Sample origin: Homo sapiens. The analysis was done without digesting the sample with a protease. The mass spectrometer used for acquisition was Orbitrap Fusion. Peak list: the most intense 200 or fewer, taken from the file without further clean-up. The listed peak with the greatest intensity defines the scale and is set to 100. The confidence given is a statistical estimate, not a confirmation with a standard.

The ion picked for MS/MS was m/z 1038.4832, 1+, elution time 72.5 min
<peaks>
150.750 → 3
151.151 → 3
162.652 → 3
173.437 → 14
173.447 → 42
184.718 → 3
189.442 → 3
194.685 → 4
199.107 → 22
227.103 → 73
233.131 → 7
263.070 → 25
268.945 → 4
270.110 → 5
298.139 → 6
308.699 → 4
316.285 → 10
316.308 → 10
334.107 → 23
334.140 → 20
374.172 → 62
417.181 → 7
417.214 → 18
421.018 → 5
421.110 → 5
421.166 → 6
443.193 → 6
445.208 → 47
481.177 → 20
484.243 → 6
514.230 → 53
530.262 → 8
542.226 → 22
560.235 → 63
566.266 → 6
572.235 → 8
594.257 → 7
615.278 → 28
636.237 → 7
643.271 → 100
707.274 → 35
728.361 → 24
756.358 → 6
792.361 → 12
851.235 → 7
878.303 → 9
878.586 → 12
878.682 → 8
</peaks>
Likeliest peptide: PEFADM[Oxidation]ITV (firm)
Mods: oxidation on M6
Molecular formula: C46H71N9O16S
Error: +1.9 ppm
Backbone bonds with an ion: 5 of 8
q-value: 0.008
From protein: Kinesin-like protein KIF23 (KIF23, Q02241)
Measured neutral mass: 1037.476 Da
Residues whose order the peaks leave open: P1-E2, I7-V9
What each peak is: 199.107: a2 | 227.103: b2 | 334.107: internal ADM[Oxidation] | 334.140: internal FAD | 374.172: b3 | 417.214: a4 | 445.208: b4 | 481.177: internal FADM[Oxidation] | 542.226: b5-18 | 560.235: b5 | 643.271: b6-64 | 707.274: b6 | 756.358: b7-64